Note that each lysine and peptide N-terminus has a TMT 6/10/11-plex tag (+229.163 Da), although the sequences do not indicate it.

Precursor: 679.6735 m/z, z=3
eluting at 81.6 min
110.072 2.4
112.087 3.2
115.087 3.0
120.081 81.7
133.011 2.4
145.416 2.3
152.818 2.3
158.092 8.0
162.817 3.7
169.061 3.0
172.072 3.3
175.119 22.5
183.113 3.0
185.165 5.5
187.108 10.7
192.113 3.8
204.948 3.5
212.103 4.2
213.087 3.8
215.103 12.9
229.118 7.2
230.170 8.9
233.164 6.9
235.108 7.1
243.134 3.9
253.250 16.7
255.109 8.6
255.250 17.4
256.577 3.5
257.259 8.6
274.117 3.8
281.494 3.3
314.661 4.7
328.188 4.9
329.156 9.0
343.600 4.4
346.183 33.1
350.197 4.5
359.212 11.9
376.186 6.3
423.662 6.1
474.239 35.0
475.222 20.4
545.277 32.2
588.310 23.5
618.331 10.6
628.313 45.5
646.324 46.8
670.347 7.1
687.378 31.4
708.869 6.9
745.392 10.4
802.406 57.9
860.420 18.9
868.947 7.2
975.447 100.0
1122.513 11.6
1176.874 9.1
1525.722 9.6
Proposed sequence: EDATVDDFIDVIEGNR (almost certain)
Elemental formula: C84[13C]4H138N21[15N]O33; Backbone bonds with an ion: 14 of 15; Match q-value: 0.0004; Precursor neutral mass: 2035.999 Da
Ions assigned:
110.072 2.4 <n/a>
112.087 3.2 <immonium R-NH3>
115.087 3.0 <n/a>
120.081 81.7 <immonium F>
133.011 2.4 <n/a>
145.416 2.3 <n/a>
152.818 2.3 <n/a>
158.092 8.0 <y1-NH3>
162.817 3.7 <n/a>
169.061 3.0 <n/a>
172.072 3.3 <int. GN>
175.119 22.5 <y1>
183.113 3.0 <n/a>
185.165 5.5 <n/a>
187.108 10.7 <int. VD-CO>
192.113 3.8 <n/a>
204.948 3.5 <n/a>
212.103 4.2 <n/a>
213.087 3.8 <n/a>
215.103 12.9 <int. VD>
229.118 7.2 <int. ID>
230.170 8.9 <intact tag>
233.164 6.9 <n/a>
235.108 7.1 <n/a>
243.134 3.9 <int. IE>
253.250 16.7 <n/a>
255.109 8.6 <n/a>
255.250 17.4 <n/a>
256.577 3.5 <n/a>
257.259 8.6 <n/a>
274.117 3.8 <n/a>
281.494 3.3 <n/a>
314.661 4.7 <n/a>
328.188 4.9 <int. IDV>
329.156 9.0 <y3-NH3>
343.600 4.4 <n/a>
346.183 33.1 <y3>
350.197 4.5 <n/a>
359.212 11.9 <b1>
376.186 6.3 <int. DFI>
423.662 6.1 <n/a>
474.239 35.0 <b2>
475.222 20.4 <y4>
545.277 32.2 <b3>
588.310 23.5 <y5>
618.331 10.6 <a4>
628.313 45.5 <b4-H2O>
646.324 46.8 <b4>
670.347 7.1 <y6-NH3>
687.378 31.4 <y6>
708.869 6.9 <n/a>
745.392 10.4 <b5>
802.406 57.9 <y7>
860.420 18.9 <b6>
868.947 7.2 <n/a>
975.447 100.0 <b7>
1122.513 11.6 <b8>
1176.874 9.1 <n/a>
1525.722 9.6 <n/a>

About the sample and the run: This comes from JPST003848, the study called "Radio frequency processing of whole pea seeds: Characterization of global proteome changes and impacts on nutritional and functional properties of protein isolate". Source species: Lathyrus oleraceus subsp. oleraceus. The sample: material: seed protein isolate. Digested with trypsin. What were the spectra measured on? Q Exactive.